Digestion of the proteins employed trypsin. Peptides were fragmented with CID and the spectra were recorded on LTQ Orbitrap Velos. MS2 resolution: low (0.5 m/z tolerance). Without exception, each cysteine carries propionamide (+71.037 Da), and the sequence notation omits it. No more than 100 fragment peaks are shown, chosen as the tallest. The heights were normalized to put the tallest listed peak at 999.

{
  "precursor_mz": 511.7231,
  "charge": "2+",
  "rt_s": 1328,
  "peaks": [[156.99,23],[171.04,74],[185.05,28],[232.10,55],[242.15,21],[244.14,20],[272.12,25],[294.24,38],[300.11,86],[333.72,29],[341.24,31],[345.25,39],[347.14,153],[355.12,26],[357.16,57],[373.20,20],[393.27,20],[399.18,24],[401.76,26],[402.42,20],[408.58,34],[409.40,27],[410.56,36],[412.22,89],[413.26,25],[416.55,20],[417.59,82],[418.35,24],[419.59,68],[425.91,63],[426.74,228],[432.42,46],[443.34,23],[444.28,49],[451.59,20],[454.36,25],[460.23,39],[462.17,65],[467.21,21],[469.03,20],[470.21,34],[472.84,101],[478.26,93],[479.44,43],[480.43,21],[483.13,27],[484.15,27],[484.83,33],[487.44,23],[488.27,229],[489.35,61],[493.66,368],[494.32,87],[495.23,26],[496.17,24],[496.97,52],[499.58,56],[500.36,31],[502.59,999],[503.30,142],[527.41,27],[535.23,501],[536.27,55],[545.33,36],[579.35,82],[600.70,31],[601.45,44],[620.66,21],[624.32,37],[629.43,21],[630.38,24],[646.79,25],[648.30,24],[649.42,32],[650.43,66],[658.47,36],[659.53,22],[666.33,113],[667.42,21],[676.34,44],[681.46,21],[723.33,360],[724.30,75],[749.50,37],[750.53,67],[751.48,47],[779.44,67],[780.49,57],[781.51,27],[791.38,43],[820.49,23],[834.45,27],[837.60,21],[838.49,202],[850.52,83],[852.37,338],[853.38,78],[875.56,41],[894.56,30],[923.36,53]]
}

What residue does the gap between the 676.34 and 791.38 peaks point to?
Taking the difference yields 115.04, in agreement with aspartate (D), residue mass 115.03.

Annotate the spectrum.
{"232.10": "y2 +GR", "347.14": "y3 +D", "478.26": "y4 +M", "535.23": "y5 +G", "666.33": "y6 +M", "723.33": "y7 +G", "852.37": "y8 +E", "426.74": "y8++", "923.36": "y9 +A", "300.11": "b3 +VAE", "357.16": "b4 +G", "488.27": "b5 +M", "545.33": "b6 +G", "676.34": "b7 +M", "791.38": "b8 +D", "470.21": "b5-H2O", "502.59": "precursor-H2O++", "489.35": "b5 13C", "536.27": "y5 13C", "667.42": "y6 13C", "724.30": "y7 13C", "853.38": "y8 13C"}

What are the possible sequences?
VAEGMGMDGR
How sure: 99%
Lower-ranked matches: n/a

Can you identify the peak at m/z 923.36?
m/z 923.36 is identified as y9, representing the last 9 residues (AEGMGMDGR), charge 1+.

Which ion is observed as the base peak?
m/z 502.59 = precursor-H2O++; the whole peptide after loss of water.

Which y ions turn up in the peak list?
y2, y3, y4, y5, y6, y7, y8 and y9.